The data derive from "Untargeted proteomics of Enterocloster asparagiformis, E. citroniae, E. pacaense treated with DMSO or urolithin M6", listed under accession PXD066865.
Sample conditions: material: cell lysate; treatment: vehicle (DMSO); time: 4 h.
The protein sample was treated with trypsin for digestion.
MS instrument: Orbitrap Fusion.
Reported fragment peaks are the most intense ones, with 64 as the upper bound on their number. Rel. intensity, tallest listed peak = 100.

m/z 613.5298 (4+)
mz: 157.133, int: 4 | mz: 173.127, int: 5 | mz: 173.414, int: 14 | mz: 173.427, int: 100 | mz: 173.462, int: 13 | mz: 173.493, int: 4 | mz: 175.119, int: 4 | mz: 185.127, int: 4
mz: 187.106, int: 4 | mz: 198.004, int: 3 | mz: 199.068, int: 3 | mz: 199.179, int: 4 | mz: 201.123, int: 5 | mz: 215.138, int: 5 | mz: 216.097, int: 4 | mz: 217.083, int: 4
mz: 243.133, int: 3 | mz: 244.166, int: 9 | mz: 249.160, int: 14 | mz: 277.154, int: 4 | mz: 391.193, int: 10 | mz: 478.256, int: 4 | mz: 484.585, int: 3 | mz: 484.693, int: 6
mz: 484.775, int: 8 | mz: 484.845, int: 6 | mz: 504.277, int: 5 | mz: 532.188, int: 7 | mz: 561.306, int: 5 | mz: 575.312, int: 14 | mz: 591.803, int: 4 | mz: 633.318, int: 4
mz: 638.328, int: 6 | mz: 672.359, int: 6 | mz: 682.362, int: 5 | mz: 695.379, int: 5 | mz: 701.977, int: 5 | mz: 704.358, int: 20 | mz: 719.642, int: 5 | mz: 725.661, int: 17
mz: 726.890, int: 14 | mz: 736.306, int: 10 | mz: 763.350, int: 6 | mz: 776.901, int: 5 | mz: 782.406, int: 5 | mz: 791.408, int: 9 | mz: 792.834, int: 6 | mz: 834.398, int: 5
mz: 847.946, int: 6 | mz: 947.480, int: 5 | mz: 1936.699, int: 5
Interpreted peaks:
| m/z | ion |
|---|---|
| 175.119 | y1 |
| 391.193 | y3 |
| 504.277 | y4 |
| 575.312 | y5 |
| 704.358 | y6 |
| 638.328 | y12^2 |
| 701.977 | y19^3 |
| 725.661 | y20^3 |
| 763.350 | y21^3 |
| 277.154 | b2 |
| 249.160 | a2 |
Likeliest peptide: YLADNDFADLSGDALKEAISER and a calcium ion in place of two protons (+37.947 Da), position not fixed by the fragments
Confidence: 0.40
Observed mass: 2450.090 Da